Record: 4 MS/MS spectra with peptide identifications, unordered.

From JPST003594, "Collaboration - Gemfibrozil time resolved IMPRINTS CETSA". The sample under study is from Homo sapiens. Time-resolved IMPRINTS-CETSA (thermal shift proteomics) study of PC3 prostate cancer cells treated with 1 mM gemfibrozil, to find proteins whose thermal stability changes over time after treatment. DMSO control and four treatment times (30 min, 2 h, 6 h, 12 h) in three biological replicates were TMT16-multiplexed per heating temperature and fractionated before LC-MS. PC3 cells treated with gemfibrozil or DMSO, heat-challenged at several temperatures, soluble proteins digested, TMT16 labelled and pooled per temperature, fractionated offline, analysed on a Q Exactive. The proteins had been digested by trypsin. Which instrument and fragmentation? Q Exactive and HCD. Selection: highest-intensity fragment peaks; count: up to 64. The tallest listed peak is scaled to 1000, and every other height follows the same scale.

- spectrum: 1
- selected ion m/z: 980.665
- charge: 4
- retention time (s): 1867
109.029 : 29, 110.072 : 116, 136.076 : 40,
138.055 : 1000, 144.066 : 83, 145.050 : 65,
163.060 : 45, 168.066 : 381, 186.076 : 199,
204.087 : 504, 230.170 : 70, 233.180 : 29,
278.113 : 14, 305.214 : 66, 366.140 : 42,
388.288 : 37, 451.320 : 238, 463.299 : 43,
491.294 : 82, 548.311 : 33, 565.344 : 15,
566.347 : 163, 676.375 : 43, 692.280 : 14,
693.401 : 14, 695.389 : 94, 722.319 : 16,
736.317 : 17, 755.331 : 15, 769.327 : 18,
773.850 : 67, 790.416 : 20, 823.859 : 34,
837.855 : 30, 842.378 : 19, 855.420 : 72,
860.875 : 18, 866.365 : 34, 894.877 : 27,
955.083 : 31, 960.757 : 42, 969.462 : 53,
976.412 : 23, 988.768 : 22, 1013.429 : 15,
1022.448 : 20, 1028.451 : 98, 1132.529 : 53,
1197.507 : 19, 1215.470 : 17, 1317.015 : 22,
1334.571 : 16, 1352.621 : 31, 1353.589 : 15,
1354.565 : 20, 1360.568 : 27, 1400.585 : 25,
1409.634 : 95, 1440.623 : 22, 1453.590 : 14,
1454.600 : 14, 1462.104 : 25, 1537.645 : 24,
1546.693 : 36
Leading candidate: [+304.2071]-WGQNC[+57.0215]SC[+57.0215]HHGGYYNC[+57.0215]EDK[+304.2071] carrying about 1038 Da of N-glycan of unsettled composition, taking the precursor as the M+1 isotope peak [0.90]
Fragment assignments: 110.072 H immonium | 136.076 Y immonium | 138.055 ox HexNAc fragment | 144.066 ox HexNAc fragment | 168.066 ox HexNAc-2H2O | 186.076 ox HexNAc-H2O | 204.087 ox HexNAc | 278.113 YN internal | 305.214 tag ion | 366.140 ox HexHexNAc | 451.320 y1 | 463.299 a1 | 491.294 b1 | 548.311 b2 | 566.347 y2 | 676.375 b3 | 695.389 y3 | 736.317 b9 2+ | 773.850 y10 2+ | 790.416 b4 | 842.378 y11 2+ | 855.420 y4 | 866.365 b12-NH3 2+ | 960.757 Y0 3+ | 969.462 y5 | 1013.429 b14 2+ | 1028.451 Y1 3+ | 1132.529 y6 | 1197.507 b7 | 1215.470 b17 2+ | 1334.571 b8 | 1352.621 y8 | 1409.634 y9 | 1440.623 Y0 2+ | 1454.600 b9-NH3 | 1546.693 y10

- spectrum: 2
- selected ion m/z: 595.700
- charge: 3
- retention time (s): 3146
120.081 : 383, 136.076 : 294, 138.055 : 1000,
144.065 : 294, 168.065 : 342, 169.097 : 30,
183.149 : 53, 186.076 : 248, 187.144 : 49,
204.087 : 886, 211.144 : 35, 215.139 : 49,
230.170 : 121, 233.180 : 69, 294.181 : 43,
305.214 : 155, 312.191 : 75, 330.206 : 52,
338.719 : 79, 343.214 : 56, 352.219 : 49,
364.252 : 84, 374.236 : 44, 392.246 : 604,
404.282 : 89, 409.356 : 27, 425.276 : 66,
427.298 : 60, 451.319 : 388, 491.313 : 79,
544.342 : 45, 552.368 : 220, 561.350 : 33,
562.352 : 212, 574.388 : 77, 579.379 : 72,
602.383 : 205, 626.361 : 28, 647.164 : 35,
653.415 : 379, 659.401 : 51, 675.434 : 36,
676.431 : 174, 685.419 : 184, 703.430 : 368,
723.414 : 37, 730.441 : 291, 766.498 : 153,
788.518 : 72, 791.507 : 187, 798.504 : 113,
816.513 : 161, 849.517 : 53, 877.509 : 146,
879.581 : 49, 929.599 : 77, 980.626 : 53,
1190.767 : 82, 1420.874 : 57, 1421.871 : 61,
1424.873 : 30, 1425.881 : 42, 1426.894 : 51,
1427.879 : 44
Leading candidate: [+304.2071]-SPITIITTK[+304.2071] with O-linked sugar of composition HexNAc1 (+203.079 Da); the site is not settled [0.90]
Fragment assignments: 138.055 ox HexNAc fragment | 144.065 ox HexNAc fragment | 168.065 ox HexNAc-2H2O | 183.149 PI-CO internal | 186.076 ox HexNAc-H2O | 187.144 IT-CO internal | 204.087 ox HexNAc | 211.144 PI internal | 215.139 IT internal | 294.181 PIT-H2O internal | 305.214 tag ion | 312.191 PIT internal | 364.252 a1 | 392.246 b1 | 425.276 PITI internal | 451.319 y1 | 552.368 y2 | 574.388 a3 | 602.383 b3 | 653.415 y3 | 675.434 a4 | 685.419 b4-H2O | 703.430 b4 | 766.498 y4 | 788.518 a5 | 791.507 Y0 2+ | 798.504 b5-H2O | 816.513 b5 | 879.581 y5 | 929.599 b6 | 980.626 y6 | 1190.767 y8

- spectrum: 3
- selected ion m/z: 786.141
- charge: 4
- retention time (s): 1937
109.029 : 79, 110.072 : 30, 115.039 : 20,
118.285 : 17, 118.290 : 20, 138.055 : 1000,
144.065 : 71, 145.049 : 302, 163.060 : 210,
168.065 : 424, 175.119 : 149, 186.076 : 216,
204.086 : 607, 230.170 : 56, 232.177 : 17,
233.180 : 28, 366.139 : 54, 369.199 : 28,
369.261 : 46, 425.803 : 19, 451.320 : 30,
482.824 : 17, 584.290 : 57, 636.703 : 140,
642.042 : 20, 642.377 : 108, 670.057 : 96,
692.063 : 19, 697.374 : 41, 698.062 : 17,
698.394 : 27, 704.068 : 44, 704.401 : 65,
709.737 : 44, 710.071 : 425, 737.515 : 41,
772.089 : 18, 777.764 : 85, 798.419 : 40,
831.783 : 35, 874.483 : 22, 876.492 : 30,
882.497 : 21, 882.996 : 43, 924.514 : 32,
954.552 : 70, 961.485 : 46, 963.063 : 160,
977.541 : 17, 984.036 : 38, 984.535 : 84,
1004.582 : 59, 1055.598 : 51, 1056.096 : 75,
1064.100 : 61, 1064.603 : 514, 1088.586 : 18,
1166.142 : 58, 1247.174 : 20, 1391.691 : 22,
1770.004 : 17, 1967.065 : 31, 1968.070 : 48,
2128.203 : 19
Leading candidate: [+304.2071]-K[+304.2071]LN[+1216.4229]YTLSQGHR [0.90]
Fragment assignments: 110.072 H immonium | 138.055 ox HexNAc fragment | 144.065 ox HexNAc fragment | 168.065 ox HexNAc-2H2O | 175.119 y1 | 186.076 ox HexNAc-H2O | 204.086 ox HexNAc | 366.139 ox HexHexNAc | 369.199 y3 | 369.261 b1 2+ | 425.803 b2 2+ | 482.824 b3 2+ | 584.290 y5 | 642.377 Y0 3+ | 697.374 y6 | 710.071 Y1 3+ | 737.515 b1 | 777.764 Y2 3+ | 798.419 y7 | 831.783 Y3 3+ | 961.485 y8 | 963.063 Y0 2+ | 1064.603 Y1 2+ | 1166.142 Y2 2+ | 1247.174 Y3 2+ | 2128.203 Y1

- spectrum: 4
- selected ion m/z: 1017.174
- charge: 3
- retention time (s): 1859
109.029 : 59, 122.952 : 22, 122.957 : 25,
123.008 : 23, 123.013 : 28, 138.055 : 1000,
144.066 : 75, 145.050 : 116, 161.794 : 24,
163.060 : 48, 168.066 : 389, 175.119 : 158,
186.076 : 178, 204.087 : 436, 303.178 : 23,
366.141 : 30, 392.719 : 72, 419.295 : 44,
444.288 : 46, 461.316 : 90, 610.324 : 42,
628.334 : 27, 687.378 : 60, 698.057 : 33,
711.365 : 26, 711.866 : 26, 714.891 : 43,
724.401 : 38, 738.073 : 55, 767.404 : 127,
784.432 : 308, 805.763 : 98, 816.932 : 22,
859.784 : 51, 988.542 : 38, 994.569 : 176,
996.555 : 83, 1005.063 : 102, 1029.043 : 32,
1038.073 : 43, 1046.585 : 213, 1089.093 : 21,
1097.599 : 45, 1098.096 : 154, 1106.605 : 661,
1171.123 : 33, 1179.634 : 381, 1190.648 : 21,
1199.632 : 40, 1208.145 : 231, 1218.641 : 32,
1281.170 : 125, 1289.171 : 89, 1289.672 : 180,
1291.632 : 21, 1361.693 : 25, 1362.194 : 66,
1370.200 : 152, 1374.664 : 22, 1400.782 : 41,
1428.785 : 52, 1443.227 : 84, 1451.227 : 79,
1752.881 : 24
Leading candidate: [+304.2071]-RPN[+1038.3751]QSQPLPPSSLQR at M+2 [0.90]
Fragment assignments: 138.055 ox HexNAc fragment | 144.066 ox HexNAc fragment | 168.066 ox HexNAc-2H2O | 175.119 y1 | 186.076 ox HexNAc-H2O | 204.087 ox HexNAc | 303.178 y2 | 366.141 ox HexHexNAc | 392.719 y7 2+ | 461.316 b1 | 610.324 PPSSLQ internal | 687.378 y6 | 738.073 Y1 3+ | 767.404 y7-NH3 | 784.432 y7 | 805.763 Y2 3+ | 859.784 Y3 3+ | 994.569 y9 | 1005.063 Y0 2+ | 1106.605 Y1 2+ | 1179.634 Y1+Fuc 2+ | 1208.145 Y2 2+ | 1281.170 Y2+Fuc 2+ | 1289.171 Y3 2+ | 1289.672 Y3 2+ M+1 | 1370.200 Y4 2+ | 1451.227 Y5 2+